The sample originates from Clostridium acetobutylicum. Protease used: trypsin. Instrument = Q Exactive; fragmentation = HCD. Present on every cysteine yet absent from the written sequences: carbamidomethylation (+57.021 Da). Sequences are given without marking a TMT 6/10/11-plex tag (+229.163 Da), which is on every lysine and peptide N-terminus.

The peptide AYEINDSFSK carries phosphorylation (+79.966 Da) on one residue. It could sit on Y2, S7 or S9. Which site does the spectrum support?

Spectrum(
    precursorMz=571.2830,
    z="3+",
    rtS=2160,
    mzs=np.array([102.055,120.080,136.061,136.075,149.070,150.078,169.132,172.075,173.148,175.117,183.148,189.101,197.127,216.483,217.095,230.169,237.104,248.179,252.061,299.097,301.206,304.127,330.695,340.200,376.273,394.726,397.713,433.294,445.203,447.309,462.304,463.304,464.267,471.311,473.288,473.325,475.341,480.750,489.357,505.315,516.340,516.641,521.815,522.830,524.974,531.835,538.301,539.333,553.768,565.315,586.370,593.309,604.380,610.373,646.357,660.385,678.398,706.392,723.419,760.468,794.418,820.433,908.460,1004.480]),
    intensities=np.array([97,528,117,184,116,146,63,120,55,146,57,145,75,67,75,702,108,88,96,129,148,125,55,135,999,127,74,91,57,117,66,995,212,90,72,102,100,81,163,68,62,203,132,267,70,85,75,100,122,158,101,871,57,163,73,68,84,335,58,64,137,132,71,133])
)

When tested against y2 at 463.304 and y3 at 610.373, the placement at S7 holds and the placement at S9 does not. The ions b2 at 464.267, b3 at 593.309 and b4 at 706.392 fit S7 and not Y2. Modification site S7, peptide AYEINDS(ph)FSK.

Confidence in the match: confident
Annotation:
y1 376.273
y2 463.304
b3 593.309
intact tag 230.169
immonium F 120.080
b4 706.392
b2 464.267
immonium Y 136.075
y3 610.373
a3 565.315
b1 301.206
y5-H3PO4 794.418
y4-H3PO4++ 340.200
b7-H3PO4 1004.480
b5 820.433
immonium E 102.055
a4 678.398
y5-H3PO4++ 397.713
y6-H3PO4 908.460